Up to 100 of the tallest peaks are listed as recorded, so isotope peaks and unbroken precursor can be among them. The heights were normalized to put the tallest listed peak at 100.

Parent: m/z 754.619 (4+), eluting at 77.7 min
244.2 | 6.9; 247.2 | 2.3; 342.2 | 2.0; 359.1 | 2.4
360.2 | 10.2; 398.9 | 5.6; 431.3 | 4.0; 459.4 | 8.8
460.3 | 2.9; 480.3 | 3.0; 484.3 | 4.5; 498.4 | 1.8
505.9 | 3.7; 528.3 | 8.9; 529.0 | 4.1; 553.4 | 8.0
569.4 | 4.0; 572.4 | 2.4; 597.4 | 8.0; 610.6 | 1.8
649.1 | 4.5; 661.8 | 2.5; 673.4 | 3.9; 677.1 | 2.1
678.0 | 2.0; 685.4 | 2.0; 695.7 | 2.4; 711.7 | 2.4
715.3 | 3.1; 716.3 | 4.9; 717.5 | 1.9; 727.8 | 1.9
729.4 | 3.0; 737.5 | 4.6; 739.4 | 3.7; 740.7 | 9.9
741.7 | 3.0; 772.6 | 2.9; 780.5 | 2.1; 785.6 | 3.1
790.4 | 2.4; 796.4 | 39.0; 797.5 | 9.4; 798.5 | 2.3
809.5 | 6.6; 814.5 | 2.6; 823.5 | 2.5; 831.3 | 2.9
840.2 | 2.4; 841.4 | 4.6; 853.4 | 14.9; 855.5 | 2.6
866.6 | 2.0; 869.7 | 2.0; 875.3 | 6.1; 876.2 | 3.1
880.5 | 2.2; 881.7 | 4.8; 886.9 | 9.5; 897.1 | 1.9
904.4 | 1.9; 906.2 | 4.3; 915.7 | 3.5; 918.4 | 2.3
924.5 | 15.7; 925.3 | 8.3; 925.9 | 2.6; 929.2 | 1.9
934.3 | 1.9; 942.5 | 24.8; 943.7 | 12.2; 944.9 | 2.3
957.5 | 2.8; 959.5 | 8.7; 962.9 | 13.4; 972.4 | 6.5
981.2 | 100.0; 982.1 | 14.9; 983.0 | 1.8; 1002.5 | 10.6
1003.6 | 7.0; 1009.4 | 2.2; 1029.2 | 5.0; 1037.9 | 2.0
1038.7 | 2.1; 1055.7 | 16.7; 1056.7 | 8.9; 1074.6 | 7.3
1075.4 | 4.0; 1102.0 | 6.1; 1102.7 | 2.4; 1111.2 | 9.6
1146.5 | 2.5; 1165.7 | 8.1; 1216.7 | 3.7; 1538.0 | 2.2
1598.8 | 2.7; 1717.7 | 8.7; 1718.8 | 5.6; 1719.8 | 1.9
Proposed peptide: VFIVPEQELPDPDFTTLDYPNPEDPK
Match probability: 0.99
Modified residues: none
Chemical formula: C139H203N29O46
Calculated mass: 3014.4437 Da
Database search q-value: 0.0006
Order not fixed by the main ion series: V1-F2, P5-E8, P10-D13, F14-L17, P20-E23, P25-K26
Labelled peaks: y2 244.2, b2 247.2, y3 359.1, b3 360.2, b4 459.4, b4 M+1 460.3, y8^2 480.3, b9^2 or a5 528.3, b13^2 740.7, a7 785.6, y7 796.4, y7 M+1 797.5, b15-18^2 855.5, b8-18 924.5, b8 942.5, b8 M+1 943.7, y8 959.5, y17^2 981.2, b9-17 1038.7, b9 1055.7, b9 M+1 1056.7, y9 1074.6

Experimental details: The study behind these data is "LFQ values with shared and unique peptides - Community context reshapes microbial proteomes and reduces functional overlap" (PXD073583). Recorded for this sample: medium: YCFA medium. Digestion protease: trypsin. The peptide ions were fragmented by CID. MS2 resolution: low (0.5 m/z tolerance).